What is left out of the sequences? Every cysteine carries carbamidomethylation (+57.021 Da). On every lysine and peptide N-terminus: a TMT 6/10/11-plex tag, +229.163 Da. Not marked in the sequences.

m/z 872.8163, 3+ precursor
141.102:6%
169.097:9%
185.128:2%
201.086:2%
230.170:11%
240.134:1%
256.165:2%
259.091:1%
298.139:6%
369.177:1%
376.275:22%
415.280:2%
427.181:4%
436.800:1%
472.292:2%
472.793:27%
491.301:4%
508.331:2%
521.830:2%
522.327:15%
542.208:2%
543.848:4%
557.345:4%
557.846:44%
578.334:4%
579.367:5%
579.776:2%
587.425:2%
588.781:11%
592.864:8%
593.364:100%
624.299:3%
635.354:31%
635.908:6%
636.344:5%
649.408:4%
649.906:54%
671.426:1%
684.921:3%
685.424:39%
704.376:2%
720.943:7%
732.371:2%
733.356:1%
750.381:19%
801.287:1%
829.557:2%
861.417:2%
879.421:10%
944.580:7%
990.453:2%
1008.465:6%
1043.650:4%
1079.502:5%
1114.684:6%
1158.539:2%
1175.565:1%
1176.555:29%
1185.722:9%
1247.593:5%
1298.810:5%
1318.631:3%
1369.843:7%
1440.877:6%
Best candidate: KLEDVAALAAPAEEN(deam)GSDK (98%)
PTMs: deamidation on N15 | Elemental formula: C105[13C]12H193N24[15N]3O39 | Intensity explained: 91% | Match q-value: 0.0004 | Protein: protein-serine/threonine phosphatase (PPM1G, A0A8V0Y864) | Residues: 512-530 | Protein's organism: Gallus gallus | Observed mass: 2615.427 Da
Assignments: y1 +K (376.275), y2 +D (491.301), y3 +S (578.334), y4 +G (635.354), y5 +N(deam) (750.381), y6 +E (879.421), y7 +E (1008.465), y8 +A (1079.502), y9 +P (1176.555), y9^2 (588.781), y10 +A (1247.593), y10^2 (624.299), y11 +A (1318.631), b1 +K (587.425), b3 +LE (829.557), b3^2 (415.280), b4 +D (944.580), b4^2 (472.793), b5 +V (1043.650), b5^2 (522.327), b6 +A (1114.684), b6^2 (557.846), b7 +A (1185.722), b7^2 (593.364), b8 +L (1298.810), b8^2 (649.906), b9 +A (1369.843), b9^2 (685.424), b10 +A (1440.877), b10^2 (720.943), y5-18 (732.371), y5-17 (733.356), y6-18 (861.417), y7-18 (990.453), y9-18 (1158.539), y9-18^2 (579.776), AP-28 internal (141.102), AP internal (169.097), AL internal (185.128), AE internal (201.086), AAP internal (240.134), AAL internal (256.165), EE internal (259.091), PAE internal (298.139), APAE internal (369.177), PAEE internal (427.181), PAEEN(deam) internal (542.208), cleaved tag (230.170)

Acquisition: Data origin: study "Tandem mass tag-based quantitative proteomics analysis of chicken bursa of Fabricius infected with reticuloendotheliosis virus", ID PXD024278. Material from Gallus gallus was analysed. The sample: strain: specific-pathogen-free chicken; material: bursa of Fabricius; fraction: 5. Cleavage enzyme: trypsin. Fragmentation was carried out by HCD, with Q Exactive Plus as the instrument.